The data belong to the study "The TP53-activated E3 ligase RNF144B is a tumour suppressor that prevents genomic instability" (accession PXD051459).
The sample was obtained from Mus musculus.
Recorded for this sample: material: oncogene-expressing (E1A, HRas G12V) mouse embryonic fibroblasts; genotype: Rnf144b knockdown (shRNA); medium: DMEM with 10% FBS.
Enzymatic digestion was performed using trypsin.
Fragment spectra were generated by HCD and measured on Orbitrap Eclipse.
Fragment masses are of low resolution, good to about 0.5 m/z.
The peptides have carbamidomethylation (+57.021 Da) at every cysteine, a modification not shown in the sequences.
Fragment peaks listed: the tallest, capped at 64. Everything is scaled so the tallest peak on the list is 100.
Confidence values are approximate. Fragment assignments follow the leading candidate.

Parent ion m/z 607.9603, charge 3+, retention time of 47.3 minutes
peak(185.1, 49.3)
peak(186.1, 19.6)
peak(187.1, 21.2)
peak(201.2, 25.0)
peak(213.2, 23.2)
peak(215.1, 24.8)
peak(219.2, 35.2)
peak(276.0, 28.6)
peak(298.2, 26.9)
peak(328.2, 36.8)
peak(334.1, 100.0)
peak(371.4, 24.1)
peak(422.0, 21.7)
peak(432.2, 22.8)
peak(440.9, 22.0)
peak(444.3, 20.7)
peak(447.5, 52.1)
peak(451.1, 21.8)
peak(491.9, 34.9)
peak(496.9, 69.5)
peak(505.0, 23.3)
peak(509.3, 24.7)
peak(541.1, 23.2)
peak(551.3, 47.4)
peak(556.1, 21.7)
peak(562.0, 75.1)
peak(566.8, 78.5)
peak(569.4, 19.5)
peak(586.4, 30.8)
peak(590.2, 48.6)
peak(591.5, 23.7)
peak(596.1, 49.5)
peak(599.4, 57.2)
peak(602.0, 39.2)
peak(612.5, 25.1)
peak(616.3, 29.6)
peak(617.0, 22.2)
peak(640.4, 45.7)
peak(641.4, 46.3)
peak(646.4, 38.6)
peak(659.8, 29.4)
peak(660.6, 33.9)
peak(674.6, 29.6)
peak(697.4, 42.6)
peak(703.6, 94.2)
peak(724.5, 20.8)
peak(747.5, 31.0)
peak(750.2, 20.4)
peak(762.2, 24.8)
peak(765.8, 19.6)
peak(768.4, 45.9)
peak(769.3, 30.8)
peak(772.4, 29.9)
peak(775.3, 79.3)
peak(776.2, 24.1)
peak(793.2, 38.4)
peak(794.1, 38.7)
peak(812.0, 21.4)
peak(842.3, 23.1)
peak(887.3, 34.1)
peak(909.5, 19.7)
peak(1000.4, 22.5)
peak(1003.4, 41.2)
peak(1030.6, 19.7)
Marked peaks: 772.4 [y6], 887.3 [y7], 444.3 [y7^2], 566.8 [y10^2], 616.3 [y11^2], 659.8 [y12^2], 201.2 [b2], 747.5 [b8], 703.6 [y13^2 or b14^2], 602.0 [prec-H2O^3]
Potential peptides:
* EADTSSVGGMDIELNRK	very high, 99%
Modifications: none
Theoretical neutral mass: 1820.8574 Da
Mass error: +0.9 ppm
Explained intensity: 18%
Bonds covered: 7 of 16
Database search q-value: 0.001
Organism: Mus musculus
Observed mass: 1820.859 Da
Order taken from the database: E1-A2, D3-S5, G9-M10, I12-K17